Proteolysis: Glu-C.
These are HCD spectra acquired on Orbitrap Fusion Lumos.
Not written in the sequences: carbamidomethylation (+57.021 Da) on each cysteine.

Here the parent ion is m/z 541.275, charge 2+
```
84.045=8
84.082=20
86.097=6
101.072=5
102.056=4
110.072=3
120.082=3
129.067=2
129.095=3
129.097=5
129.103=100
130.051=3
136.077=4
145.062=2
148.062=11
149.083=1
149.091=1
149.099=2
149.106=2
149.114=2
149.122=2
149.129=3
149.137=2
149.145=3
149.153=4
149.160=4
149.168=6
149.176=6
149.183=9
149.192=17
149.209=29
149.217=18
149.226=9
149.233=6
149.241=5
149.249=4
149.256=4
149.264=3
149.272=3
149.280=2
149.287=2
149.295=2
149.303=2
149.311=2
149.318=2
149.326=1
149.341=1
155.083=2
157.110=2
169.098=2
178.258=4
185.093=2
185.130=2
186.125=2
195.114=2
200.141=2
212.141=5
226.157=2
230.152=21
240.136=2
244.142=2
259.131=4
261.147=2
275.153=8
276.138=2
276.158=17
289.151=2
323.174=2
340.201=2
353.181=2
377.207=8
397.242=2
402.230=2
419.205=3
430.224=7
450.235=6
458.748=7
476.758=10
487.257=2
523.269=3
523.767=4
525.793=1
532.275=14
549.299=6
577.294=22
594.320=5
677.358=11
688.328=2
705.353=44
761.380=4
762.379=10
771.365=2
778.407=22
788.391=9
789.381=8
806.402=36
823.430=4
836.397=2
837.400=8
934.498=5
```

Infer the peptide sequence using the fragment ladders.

Precursor (2+) at m/z 541.275: neutral mass 1080.535 Da.

In the y series, reading runs from the C-terminus and begins at water plus a proton (19.018):
y1 148.062: +129.044 = E
y2 276.158: +128.096 = K
y3 377.207: +101.049 = T
The whole peptide (MH+) lies 704.34 above the last y ion, matching residues left unassigned

Beginning at a proton (1.007), read the b ions from the N-terminus:
b2 244.142: +243.135 = maybe D + K, or R + S; order not shown
b3 430.224: +186.082 = W
b4 577.294: +147.070 = F
b5 705.353: +128.059 = Q
b6 806.402: +101.049 = T
b7 934.498: +128.096 = K
End of the b ladder to MH+ - H2O: 129.03 = E

Result: [gap 243.135]WFQTKE, incomplete where a mass is shown.

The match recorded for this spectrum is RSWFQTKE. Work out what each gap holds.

The gap of 243.135 is RS, calculated 243.133.
The peptide's calculated mass is 1080.535 Da.

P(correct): 99%
Matched peaks: b5 = 705.353; b6 = 806.402; b4 = 577.294; a6 = 778.407; imm. K-NH3 = 84.082; y2 = 276.158; prec-H2O²⁺ = 532.275; y1 = 148.062; a5 = 677.358; b6-H2O = 788.391; b6-NH3 = 789.381; y3 = 377.207; imm. E-H2O = 84.045; b3 = 430.224; b7-H2O²⁺ = 458.748; a4 = 549.299; b7 = 934.498; imm. Q = 101.072; imm. E = 102.056; y2-NH3 = 259.131; y1-H2O = 130.051; imm. F = 120.082; b5²⁺ = 353.181; b5-NH3 = 688.328; a3 = 402.230; b2 = 244.142; y4-H2O = 487.257; b4²⁺ = 289.151